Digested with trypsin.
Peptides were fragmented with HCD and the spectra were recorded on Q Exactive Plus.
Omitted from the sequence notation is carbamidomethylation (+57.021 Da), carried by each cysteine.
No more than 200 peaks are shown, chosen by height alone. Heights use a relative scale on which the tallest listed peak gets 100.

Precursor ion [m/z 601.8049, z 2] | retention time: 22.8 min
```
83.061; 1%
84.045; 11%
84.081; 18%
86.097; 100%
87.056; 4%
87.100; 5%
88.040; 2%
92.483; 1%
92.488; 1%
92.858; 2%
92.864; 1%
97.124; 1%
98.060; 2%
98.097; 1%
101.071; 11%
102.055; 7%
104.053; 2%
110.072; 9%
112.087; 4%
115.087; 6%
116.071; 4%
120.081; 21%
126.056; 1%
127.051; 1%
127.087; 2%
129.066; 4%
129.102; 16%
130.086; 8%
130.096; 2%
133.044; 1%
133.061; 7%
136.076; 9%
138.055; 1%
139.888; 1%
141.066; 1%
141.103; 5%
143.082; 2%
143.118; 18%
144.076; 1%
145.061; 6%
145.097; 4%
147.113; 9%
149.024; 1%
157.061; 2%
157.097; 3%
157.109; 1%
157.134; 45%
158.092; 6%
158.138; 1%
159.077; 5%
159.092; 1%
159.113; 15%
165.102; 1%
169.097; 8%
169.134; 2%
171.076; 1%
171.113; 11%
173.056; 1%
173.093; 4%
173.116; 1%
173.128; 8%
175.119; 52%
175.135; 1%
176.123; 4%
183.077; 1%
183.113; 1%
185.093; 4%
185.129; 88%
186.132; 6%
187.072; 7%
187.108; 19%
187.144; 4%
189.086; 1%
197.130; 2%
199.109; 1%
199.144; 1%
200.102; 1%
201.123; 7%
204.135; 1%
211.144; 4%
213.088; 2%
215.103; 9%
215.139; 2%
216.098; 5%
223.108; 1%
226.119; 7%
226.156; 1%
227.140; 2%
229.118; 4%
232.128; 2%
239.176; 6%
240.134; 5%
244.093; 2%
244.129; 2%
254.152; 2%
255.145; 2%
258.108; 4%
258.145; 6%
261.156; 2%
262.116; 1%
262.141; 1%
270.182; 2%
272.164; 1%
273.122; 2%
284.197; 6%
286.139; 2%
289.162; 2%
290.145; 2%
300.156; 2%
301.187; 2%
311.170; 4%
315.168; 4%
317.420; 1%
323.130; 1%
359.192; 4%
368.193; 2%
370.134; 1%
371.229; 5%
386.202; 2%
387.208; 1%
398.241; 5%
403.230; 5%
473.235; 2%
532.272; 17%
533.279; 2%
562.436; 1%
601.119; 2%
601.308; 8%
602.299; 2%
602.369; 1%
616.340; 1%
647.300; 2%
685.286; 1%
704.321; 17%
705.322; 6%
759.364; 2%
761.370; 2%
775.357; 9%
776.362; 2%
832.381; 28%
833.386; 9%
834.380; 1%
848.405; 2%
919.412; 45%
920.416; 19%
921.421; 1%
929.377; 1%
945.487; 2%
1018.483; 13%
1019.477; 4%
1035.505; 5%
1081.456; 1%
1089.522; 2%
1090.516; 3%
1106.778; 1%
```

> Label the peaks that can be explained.
175.12 -> y1 +R; 290.15 -> y2 +D; 403.23 -> y3 +L; 532.27 -> y4 +E; 647.30 -> y5 +D; 704.32 -> y6 +G; 775.36 -> y7 +A; 832.38 -> y8 +G; 919.41 -> y9 +S; 1018.48 -> y10 +V; 1089.52 -> y11 +A; 185.13 -> b2 +LA; 284.20 -> b3 +V; 371.23 -> b4 +S; 157.11 -> y1-H2O; 158.09 -> y1-NH3; 273.12 -> y2-NH3; 386.20 -> y3-NH3; 157.13 -> a2; 101.07 -> internal GA-CO; 127.05 -> internal SG-H2O; 129.07 -> internal GA; 143.12 -> internal AV-CO; 145.06 -> internal SG; 159.11 -> internal VS-CO; 169.10 -> internal VS-H2O; 171.11 -> internal AV; 173.06 -> internal GD; 187.11 -> internal VS; 201.12 -> internal LD-CO; 216.10 -> internal SGA; 226.12 -> internal VSG-H2O; 229.12 -> internal LD; 240.13 -> internal AVS-H2O; 244.09 -> internal AGD; 244.13 -> internal VSG; 258.15 -> internal AVS; 315.17 -> internal AVSG; 84.05 -> Imm-E-H2O; 86.10 -> Imm-L/I; 88.04 -> Imm-D; 102.06 -> Imm-E; 112.09 -> Imm-R-NH3; 87.10 -> Imm-L/I iso1; 158.14 -> a2 iso1; 176.12 -> y1 iso1; 186.13 -> b2 iso1; 533.28 -> y4 iso1; 705.32 -> y6 iso1; 776.36 -> y7 iso1; 833.39 -> y8 iso1; 920.42 -> y9 iso1; 921.42 -> y9 iso2; 1019.48 -> y10 iso1

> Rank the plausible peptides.
LAVSGAGDELDR
ID confidence: 99%